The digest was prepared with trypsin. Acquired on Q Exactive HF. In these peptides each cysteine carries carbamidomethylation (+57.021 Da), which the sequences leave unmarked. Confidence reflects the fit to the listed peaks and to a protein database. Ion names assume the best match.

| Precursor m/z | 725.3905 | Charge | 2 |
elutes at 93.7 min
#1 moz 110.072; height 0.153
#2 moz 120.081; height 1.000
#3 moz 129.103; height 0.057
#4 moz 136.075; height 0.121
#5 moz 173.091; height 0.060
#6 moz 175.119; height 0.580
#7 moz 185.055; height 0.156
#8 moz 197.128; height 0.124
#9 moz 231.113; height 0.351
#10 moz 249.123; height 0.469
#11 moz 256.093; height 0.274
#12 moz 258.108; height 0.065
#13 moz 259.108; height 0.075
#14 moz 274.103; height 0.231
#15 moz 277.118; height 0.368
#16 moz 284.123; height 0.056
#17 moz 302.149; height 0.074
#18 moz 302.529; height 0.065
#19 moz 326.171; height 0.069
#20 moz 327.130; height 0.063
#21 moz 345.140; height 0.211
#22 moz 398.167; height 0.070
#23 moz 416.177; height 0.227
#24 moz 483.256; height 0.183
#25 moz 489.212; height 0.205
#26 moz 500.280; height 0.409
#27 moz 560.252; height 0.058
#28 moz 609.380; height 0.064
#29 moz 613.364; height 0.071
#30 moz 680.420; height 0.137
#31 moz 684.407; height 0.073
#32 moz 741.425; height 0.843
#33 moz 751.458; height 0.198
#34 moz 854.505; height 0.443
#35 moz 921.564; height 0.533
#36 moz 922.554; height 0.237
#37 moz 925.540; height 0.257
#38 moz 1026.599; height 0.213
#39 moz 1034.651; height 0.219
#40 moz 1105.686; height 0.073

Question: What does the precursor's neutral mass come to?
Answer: 1448.766 Da, i.e. (m/z − 1.00728) × 2.

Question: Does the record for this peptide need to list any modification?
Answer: No, there is none to report.

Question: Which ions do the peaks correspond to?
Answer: 175.119 (y1 +R), 500.280 (y4 +PVE), 613.364 (y5 +I), 684.407 (y6 +A), 741.425 (y7 +G), 854.505 (y8 +I), 925.540 (y9 +A), 1026.599 (y10 +T), 277.118 (b2 +EF), 483.256 (y4-NH3), 259.108 (b2-H2O), 249.123 (a2), 173.091 (internal TA), 197.128 (internal PV), 326.171 (internal PVE), 120.081 (immonium F)

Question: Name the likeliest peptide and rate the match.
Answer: EFFTAIGAIPVER - high
Further peaks fit a co-eluting peptide: DSAAAIGLAAAILHR/2 at m/z 725.41, with 274.103 (b3), 345.140 (b4), 416.177 (b5), 609.380 (y5), 680.420 (y6), 751.458 (y7), 921.564 (y9), 1034.651 (y10), 1105.686 (y11)